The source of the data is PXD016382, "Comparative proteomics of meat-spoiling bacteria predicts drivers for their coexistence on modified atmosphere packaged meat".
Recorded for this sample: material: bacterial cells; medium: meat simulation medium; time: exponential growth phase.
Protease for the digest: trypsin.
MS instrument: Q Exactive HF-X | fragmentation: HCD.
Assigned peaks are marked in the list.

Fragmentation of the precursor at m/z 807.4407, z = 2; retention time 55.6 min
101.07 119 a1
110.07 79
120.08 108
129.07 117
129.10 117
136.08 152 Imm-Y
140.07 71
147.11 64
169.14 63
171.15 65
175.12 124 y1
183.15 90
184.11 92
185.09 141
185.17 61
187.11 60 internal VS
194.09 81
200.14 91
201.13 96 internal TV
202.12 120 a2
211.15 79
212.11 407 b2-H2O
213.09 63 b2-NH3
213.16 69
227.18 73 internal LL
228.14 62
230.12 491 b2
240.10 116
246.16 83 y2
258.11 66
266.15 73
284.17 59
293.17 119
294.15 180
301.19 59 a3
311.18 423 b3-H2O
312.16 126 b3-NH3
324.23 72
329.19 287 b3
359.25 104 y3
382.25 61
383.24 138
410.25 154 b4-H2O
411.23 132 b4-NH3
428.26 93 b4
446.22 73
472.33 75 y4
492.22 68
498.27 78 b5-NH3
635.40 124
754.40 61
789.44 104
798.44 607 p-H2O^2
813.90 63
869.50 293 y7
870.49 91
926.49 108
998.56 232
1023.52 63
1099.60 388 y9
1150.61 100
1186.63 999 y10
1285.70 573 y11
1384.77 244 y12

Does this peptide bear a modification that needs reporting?
No.

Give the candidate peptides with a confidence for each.
QTVVSTEAYYLLAR
Estimated confidence: 0.99

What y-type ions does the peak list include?
y1, y2, y3, y4, y7, y9, y10, y11 and y12.

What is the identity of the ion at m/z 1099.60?
m/z 1099.60, ion y9, the last 9 residues (TEAYYLLAR), charge 1+.

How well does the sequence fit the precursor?
m/z (calc) = 807.4303; error = +12.9 ppm.

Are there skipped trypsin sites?
None present.